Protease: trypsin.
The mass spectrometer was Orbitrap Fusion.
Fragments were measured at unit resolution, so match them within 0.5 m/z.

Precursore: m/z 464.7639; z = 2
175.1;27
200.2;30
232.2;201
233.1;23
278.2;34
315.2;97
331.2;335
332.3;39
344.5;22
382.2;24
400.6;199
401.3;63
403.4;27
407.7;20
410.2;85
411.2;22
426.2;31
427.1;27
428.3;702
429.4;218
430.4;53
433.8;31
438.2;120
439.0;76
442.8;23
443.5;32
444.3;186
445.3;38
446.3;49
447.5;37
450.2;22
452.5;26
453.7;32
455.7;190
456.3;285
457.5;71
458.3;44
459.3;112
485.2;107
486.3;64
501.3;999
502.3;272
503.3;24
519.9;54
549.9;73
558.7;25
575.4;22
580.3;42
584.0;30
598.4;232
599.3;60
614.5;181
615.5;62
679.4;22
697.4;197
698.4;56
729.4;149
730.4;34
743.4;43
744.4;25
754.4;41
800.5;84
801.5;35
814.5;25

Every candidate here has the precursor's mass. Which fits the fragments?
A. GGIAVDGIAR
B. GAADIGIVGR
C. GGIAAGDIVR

B. b and y ion matches: 4 for A, 16 for B and 6 for C.

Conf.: confident, 99%
Matched peaks:
ion	m/z
y5	501.3
b5	428.3
y3	331.2
y5 isotope	502.3
b7	598.4
b5 isotope	429.4
y2	232.2
b8	697.4
prec-H2O²⁺	455.7
y4	444.3
y6	614.5
y7	729.4
b6	485.2
b4	315.2
b5-H2O	410.2
y8	800.5
y6 isotope	615.5
b7 isotope	599.3
b8 isotope	698.4
b7-H2O	580.3
b9	754.4
y4 isotope	445.3
y8 isotope	801.5
y7 isotope	730.4
b3	200.2
y1	175.1
b8-H2O	679.4
b5-H2O isotope	411.2